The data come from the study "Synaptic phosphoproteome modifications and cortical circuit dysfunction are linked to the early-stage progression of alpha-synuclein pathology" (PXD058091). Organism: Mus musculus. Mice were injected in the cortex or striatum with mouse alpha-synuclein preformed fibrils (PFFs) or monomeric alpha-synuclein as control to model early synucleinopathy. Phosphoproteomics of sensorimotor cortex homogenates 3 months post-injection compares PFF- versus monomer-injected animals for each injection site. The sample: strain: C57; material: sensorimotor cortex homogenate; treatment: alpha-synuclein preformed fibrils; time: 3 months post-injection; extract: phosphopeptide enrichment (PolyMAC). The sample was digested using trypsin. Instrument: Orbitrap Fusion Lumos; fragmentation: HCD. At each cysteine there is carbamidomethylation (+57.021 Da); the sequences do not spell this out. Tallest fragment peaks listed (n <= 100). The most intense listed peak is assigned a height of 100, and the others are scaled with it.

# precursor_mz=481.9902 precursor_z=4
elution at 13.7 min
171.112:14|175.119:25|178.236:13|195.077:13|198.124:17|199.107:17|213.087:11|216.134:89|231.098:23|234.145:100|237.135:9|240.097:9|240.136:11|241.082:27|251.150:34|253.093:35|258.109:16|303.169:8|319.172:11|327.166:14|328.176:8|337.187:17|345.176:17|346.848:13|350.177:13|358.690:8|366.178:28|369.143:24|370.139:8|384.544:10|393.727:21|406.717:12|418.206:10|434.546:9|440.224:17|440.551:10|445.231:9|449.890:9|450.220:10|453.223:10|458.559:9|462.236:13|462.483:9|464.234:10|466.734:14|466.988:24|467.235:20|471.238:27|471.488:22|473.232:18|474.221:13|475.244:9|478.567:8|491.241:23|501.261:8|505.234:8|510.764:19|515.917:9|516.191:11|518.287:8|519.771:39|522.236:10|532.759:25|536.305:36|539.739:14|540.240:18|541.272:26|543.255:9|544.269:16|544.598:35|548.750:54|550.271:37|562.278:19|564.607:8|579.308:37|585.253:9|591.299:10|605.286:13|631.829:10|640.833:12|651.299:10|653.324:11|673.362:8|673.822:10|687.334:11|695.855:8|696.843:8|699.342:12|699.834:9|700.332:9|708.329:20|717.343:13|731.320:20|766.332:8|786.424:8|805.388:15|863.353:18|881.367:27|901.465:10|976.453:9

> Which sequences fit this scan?
SKEEQELHDIHSTR[Deamidated]SK
Estimated confidence: fairly high
Next best: n/a

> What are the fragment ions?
[(198.124, "b2-H2O+"), (199.107, "b2-NH3+"), (216.134, "b2+"), (234.145, "y2+"), (327.166, "b3-H2O+"), (345.176, "b3+"), (350.177, "y6-NH3++"), (358.690, "y6++"), (366.178, "internal-LHD"), (406.717, "y7-NH3++"), (464.234, "y8-NH3++"), (474.221, "b4+"), (475.244, "y4-NH3+"), (478.567, "b12+++"), (491.241, "b8++"), (516.191, "internal-EEQE"), (532.759, "y9-NH3++"), (539.739, "b9-H2O++"), (540.240, "b9-NH3++"), (541.272, "y9++"), (548.750, "b9++"), (562.278, "y5-NH3+"), (564.607, "b14+++"), (579.308, "y5+"), (585.253, "b5-NH3+"), (605.286, "b10++"), (653.324, "y11-H2O++"), (673.822, "b11++"), (699.342, "y6-NH3+"), (708.329, "b12-H2O++"), (717.343, "b12++"), (731.320, "b6+")]

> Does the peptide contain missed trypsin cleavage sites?
1: after K2.